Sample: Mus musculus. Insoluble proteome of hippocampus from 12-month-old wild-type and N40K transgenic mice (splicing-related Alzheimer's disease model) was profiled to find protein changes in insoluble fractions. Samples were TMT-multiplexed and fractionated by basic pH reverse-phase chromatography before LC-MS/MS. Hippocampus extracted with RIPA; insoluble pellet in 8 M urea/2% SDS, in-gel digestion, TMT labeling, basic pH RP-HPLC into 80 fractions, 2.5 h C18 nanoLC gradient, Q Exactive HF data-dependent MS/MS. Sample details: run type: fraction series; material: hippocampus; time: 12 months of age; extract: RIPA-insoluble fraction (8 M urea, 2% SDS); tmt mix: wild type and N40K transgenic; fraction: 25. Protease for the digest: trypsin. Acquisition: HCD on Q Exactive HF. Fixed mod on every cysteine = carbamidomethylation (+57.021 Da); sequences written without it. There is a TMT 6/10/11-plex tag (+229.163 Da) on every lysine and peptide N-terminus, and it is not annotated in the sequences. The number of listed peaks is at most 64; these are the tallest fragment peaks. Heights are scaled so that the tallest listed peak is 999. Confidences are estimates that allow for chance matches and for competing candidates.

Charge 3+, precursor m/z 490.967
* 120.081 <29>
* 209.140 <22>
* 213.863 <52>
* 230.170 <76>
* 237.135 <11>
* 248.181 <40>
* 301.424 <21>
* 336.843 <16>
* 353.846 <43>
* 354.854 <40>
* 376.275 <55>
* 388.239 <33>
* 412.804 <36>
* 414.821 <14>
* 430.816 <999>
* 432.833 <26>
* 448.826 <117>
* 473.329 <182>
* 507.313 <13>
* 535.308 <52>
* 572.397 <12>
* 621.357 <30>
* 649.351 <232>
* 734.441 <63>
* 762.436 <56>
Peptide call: GTFNIHVPK (almost certain)
Modifications: only the fixed ones | Matched intensity: 37% | Cleavages seen: 7 of 8 | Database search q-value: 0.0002 | Taxon: Mus musculus | Observed mass: 1469.879 Da
Marked peaks:
* 120.081 <29> = immonium F
* 209.140 <22> = none
* 213.863 <52> = none
* 230.170 <76> = cleaved tag
* 237.135 <11> = none
* 248.181 <40> = none
* 301.424 <21> = none
* 336.843 <16> = none
* 353.846 <43> = none
* 354.854 <40> = none
* 376.275 <55> = y_1
* 388.239 <33> = b_2
* 412.804 <36> = none
* 414.821 <14> = none
* 430.816 <999> = none
* 432.833 <26> = none
* 448.826 <117> = none
* 473.329 <182> = y_2
* 507.313 <13> = a_3
* 535.308 <52> = b_3
* 572.397 <12> = y_3
* 621.357 <30> = a_4
* 649.351 <232> = b_4
* 734.441 <63> = a_5
* 762.436 <56> = b_5